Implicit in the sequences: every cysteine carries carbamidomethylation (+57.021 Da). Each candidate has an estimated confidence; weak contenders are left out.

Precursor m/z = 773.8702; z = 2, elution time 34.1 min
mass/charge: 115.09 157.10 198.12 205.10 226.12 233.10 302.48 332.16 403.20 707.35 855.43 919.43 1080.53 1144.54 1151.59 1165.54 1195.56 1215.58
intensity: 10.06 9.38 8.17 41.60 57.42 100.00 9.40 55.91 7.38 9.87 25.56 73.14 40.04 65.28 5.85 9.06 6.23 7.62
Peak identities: y7 = 707.35; y9 +PD = 919.43; y11 +PQ = 1144.54; y12 +A = 1215.58; b2 +TM = 233.10; b3 +V = 332.16; b4 +A = 403.20; y9-CH4SO = 855.43; y12-CH4SO = 1151.59; a2 = 205.10; internal PQ-CO = 198.12; internal PQ = 226.12
Candidate peptides:
1. TMVAPQPDGLGM(ox)SAR (prob. 90%)
PTMs: oxidation on M12 | Elemental formula: C63H107N19O22S2 | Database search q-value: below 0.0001 | Observed mass: 1545.726 Da

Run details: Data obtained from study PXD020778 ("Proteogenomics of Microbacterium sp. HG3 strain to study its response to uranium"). The sample under study is from Microbacterium sp. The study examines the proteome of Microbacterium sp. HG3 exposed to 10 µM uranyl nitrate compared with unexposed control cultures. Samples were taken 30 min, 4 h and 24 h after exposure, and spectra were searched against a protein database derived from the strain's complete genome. Recorded for this sample: strain: HG3. Proteins were subjected to digestion with trypsin. Instrument for these spectra: Q Exactive HF.